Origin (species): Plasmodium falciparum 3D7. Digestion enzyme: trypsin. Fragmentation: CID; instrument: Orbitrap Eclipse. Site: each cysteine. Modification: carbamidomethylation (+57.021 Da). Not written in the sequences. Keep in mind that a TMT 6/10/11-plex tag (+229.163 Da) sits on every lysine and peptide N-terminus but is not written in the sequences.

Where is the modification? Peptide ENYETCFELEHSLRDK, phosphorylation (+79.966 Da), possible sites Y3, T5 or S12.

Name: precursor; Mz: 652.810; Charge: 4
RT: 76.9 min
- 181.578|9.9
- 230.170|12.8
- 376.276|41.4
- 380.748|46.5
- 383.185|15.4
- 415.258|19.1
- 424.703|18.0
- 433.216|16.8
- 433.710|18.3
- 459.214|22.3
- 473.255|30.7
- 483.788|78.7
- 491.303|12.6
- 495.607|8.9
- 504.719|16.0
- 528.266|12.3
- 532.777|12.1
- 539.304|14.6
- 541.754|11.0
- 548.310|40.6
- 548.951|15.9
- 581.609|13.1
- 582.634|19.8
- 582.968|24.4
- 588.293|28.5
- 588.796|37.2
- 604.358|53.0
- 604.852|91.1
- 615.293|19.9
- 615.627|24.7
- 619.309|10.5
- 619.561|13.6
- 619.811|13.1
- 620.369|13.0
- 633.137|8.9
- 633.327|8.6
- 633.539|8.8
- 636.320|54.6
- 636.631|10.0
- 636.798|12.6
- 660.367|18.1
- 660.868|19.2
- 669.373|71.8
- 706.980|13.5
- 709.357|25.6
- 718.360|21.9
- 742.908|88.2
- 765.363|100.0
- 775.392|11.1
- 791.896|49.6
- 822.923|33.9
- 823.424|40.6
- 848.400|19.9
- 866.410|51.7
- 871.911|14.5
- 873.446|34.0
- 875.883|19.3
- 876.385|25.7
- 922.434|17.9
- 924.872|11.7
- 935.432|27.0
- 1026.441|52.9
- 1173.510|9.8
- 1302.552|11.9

y10(2+) at 791.896, b5 at 866.410 and b6 at 1026.441: consistent with S12, not with T5. Looking at b3 at 636.320, b4 at 765.363 and b6 at 1026.441, the match is with S12, not with Y3. Site assignment: S12 (ENYETCFELEHS(+79.97)LRDK).

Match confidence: almost certain, 99%
Identified fragments: 230.170 = whole tag, 376.276 = y1, 380.748 = y4(2+), 415.258 = y5-98(2+), 473.255 = b2, 483.788 = y6-98(2+), 491.303 = y2, 528.266 = y10(3+), 532.777 = y6(2+), 548.310 = y7-98(2+), 581.609 = y11(3+), 588.293 = y7-18(2+), 588.796 = y7-18(2+) 13C, 604.852 = y8-98(2+), 615.293 = y12(3+), 615.627 = y12(3+) 13C, 636.320 = b3, 669.373 = y9-98(2+), 709.357 = y9-18(2+), 718.360 = y9(2+), 742.908 = y10-98(2+), 765.363 = b4, 791.896 = y10(2+), 822.923 = y11-98(2+), 823.424 = y11-98(2+) 13C, 848.400 = b5-18, 866.410 = b5, 871.911 = y11(2+), 873.446 = y12-98(2+), 875.883 = b12-98(2+), 876.385 = b12-98(2+) 13C, 922.434 = y12(2+), 924.872 = b12(2+), 1026.441 = b6, 1173.510 = b7, 1302.552 = b8